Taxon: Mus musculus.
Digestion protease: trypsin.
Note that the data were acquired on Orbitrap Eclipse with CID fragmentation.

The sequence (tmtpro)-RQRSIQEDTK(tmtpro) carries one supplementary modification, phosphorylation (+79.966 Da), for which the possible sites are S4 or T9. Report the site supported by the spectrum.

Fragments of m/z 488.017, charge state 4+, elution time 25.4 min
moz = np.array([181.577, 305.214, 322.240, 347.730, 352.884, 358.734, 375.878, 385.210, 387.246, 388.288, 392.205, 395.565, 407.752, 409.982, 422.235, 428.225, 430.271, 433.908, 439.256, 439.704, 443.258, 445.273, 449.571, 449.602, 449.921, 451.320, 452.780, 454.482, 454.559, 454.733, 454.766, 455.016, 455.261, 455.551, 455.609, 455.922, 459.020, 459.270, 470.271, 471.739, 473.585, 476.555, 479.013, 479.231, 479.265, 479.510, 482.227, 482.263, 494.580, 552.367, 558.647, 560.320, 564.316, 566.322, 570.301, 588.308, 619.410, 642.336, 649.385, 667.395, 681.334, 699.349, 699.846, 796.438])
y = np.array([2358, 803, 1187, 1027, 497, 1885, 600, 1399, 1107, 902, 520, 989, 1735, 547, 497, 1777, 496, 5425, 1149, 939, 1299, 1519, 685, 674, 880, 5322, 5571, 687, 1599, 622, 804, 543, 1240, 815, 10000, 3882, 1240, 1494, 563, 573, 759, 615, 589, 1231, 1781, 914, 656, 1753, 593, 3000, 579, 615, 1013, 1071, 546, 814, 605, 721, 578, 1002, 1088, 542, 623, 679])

On the basis of b6^3 at 385.210, b7^3 at 428.225 and y2 at 552.367, the site that fits is S4, not T9. S4 carries the modification: (tmtpro)-RQRS(ph)IQEDTK(tmtpro).

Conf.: near certain, 99%
Marked peaks: 451.320: y1; 552.367: y2; 428.225: b7^3; 407.752: b4-H3PO4^2; 385.210: b6^3; 667.395: y3; 305.214: intact tag; 796.438: y4; 699.846: b8^2 isotope; 649.385: y3-H2O; 699.349: b8^2